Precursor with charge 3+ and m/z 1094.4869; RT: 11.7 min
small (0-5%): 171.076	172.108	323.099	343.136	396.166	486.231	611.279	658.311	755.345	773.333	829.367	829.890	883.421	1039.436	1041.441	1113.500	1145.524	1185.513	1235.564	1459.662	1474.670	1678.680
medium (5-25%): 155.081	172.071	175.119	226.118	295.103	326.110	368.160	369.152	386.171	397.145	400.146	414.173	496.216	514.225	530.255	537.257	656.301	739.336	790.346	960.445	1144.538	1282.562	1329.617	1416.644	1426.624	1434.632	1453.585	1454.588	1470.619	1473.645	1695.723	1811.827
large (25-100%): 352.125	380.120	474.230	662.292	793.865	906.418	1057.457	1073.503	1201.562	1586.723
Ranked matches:
1. GNNGAP(ox)GNDGAKGDTGAPGAP(ox)GSQGAP(ox)GLQGMP(ox)GER: 30%
2. anything else: 70%
Measured neutral mass: 3280.439 Da
Peak identities: {"175.12": "y1", "474.23": "y4", "662.29": "y6", "790.35": "y7", "960.45": "y9", "1073.50": "y10", "537.26": "y10^2", "1144.54": "y11", "1201.56": "y12", "1329.62": "y13", "1416.64": "y14", "1586.72": "y16", "793.87": "y16^2", "1811.83": "y19", "906.42": "y19^2", "1434.63": "y31^2", "172.07": "b2", "343.14": "b4", "414.17": "b5", "1470.62": "b17", "1695.72": "b20", "773.33": "y7-NH3", "656.30": "y13-H2O^2", "326.11": "b4-NH3", "396.17": "b5-H2O", "397.15": "b5-NH3", "1453.59": "b17-NH3", "386.17": "a5", "155.08": "internal PG", "171.08": "internal P(ox)G", "226.12": "internal GAP", "400.15": "internal P(ox)GND", "514.23": "internal P(ox)GSQGA", "1145.52": "y11+i", "1454.59": "b17-NH3+i"}

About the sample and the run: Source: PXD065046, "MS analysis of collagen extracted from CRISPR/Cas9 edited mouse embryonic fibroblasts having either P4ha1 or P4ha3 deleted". Sample from Mus musculus. Medium collagen pepsin-digested, salt-precipitated, trypsin/LysC digested; Easy-nLC1000 C18 15 cm column, 10 min gradient, Q Exactive HF, data-dependent top 6 HCD. Recorded for this sample: material: purified collagen from cell culture medium. The protein sample was treated with trypsin for digestion. Spectra were recorded on Q Exactive HF using HCD fragmentation.